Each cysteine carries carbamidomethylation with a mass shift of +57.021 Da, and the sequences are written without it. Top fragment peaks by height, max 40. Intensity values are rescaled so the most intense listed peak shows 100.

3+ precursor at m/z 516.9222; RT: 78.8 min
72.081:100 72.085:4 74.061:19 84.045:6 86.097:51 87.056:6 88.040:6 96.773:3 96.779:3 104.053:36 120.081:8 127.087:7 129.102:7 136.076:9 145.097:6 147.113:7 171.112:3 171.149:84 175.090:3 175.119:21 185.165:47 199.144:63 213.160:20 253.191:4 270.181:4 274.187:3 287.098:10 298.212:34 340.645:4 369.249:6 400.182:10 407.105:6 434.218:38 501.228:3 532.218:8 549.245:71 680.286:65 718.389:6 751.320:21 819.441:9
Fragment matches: 72.081 is imm V | 74.061 is imm T | 86.097 is imm L/I | 88.040 is imm D | 104.053 is imm M | 171.112 is internal LG | 171.149 is a(2) | 175.119 is y(1) | 185.165 is internal VL-CO | 199.144 is b(2) | 213.160 is internal VL | 270.181 is internal VLG | 274.187 is y(2) | 287.098 is internal GGGD | 298.212 is b(3) | 340.645 is y(5)²⁺ | 369.249 is internal VVLG | 407.105 is internal MDC | 434.218 is y(3) | 532.218 is y(4)-NH3 | 549.245 is y(4) | 680.286 is y(5) | 751.320 is y(6)
Top hit: VVVLGGGDTAMDCVR
Confidence: 0.99
Error: +0.8 ppm
Backbone bonds with an ion: 8 of 14
Neutral mass: 1547.745 Da
Residues whose order the peaks leave open: L4-T9

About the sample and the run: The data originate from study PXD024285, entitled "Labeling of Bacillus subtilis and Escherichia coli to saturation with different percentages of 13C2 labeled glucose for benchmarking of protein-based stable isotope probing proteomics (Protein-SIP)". The study's record names Escherichia coli and Bacillus subtilis subsp. subtilis 6051-HGW. The sample: strain: K12; material: cells; medium: M9 minimal medium with glucose; treatment: glucose-2-13C labeling; dose: 0% 13C2 glucose (natural abundance). Enzyme used for proteolysis: trypsin. Fragmentation by HCD; spectra measured on Q Exactive Plus.